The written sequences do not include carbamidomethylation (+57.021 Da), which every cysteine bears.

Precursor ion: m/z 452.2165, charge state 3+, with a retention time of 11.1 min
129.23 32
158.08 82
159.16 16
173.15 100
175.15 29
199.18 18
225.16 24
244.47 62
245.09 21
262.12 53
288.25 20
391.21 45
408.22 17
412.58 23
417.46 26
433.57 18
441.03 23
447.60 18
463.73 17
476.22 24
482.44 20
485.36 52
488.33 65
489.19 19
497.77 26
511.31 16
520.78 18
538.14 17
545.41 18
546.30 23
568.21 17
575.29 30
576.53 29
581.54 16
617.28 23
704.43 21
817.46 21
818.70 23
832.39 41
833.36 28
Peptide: NALSHGAESPESR - near certain, 99%
Mods: none
Calculated monoisotopic mass: 1353.6273 Da
Mass error: +0.3 ppm
Share of listed intensity explained: 43%
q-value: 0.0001
Precursor neutral mass: 1353.628 Da
Order taken from the database: N1-S4, G6-A7
Assigned peaks:
* 158.08 = a2
* 175.15 = y1
* 262.12 = y2
* 288.25 = y5^2
* 391.21 = y3
* 476.22 = y9-18^2
* 485.36 = y9^2
* 488.33 = y4
* 489.19 = y4 isotope
* 575.29 = y5
* 704.43 = y6
* 832.39 = y8
* 833.36 = y8 isotope

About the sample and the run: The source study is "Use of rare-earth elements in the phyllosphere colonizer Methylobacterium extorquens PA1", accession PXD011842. Sample source (organism): Methylorubrum extorquens PA1. Conditions of this sample: strain: PA1; material: bacterial cells. The digestion used trypsin. Data were collected with HCD fragmentation on Orbitrap Fusion. Expect fragment mass errors of up to 0.5 m/z.